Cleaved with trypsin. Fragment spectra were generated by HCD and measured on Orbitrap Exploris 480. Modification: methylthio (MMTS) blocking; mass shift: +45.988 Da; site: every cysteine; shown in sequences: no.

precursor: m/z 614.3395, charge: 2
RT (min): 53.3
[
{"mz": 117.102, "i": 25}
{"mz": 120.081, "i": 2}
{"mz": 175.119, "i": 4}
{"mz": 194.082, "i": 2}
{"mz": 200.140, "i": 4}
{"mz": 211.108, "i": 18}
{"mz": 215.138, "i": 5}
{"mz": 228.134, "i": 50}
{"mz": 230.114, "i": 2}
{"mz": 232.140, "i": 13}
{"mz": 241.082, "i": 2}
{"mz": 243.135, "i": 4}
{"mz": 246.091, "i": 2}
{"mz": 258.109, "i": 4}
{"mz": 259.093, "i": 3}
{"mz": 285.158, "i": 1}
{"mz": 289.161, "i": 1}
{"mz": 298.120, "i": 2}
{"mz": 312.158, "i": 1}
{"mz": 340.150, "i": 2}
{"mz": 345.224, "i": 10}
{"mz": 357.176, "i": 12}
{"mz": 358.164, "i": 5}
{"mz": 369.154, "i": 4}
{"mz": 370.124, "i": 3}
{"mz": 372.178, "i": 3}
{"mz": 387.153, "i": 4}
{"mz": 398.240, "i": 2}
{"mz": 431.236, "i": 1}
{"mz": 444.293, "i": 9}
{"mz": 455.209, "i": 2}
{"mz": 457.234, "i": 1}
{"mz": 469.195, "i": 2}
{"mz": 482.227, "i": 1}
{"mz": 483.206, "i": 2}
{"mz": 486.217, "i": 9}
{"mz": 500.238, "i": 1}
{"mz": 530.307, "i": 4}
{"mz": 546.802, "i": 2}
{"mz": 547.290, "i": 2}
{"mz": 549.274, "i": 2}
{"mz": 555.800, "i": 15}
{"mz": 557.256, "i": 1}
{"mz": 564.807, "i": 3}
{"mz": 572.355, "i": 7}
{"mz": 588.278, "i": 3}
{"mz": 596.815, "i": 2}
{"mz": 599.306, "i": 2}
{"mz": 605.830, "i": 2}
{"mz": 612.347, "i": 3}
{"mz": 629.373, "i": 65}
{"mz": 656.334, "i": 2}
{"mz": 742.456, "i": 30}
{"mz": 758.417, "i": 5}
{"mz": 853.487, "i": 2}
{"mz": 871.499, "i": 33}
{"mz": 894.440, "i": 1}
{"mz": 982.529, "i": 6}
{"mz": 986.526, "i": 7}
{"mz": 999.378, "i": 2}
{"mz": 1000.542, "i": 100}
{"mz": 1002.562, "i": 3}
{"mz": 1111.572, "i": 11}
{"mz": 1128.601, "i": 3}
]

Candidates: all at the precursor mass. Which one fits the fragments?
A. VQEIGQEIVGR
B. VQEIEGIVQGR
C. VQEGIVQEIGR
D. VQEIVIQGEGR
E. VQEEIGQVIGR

Candidate E: VQEEIGQVIGR. The counts of b and y ions that match are 10 for A, 13 for B, 9 for C, 9 for D and 15 for E.

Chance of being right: 99%
Ions assigned: y1 = 175.119; y2 = 232.140; y3 = 345.224; y4 = 444.293; y5 = 572.355; y6 = 629.373; y7 = 742.456; y8 = 871.499; y9 = 1000.542; y10 = 1128.601; y10(2+) = 564.807; b2 = 228.134; b3 = 357.176; b4 = 486.217; b5 = 599.306; y6-17 = 612.347; y8-18 = 853.487; y9-18 = 982.529; y10-17 = 1111.572; y10-18(2+) = 555.800; b2-17 = 211.108; b3-17 = 340.150; b4-17 = 469.195; a2 = 200.140; p-17(2+) = 605.830; internal EI-28 = 215.138; internal QE-28 = 230.114; internal EE-18 = 241.082; internal EI = 243.135; internal QE = 258.109; internal EE = 259.093; internal GQV = 285.158; internal EEI = 372.178; internal QEE = 387.153; internal IGQV = 398.240; internal QEEI = 500.238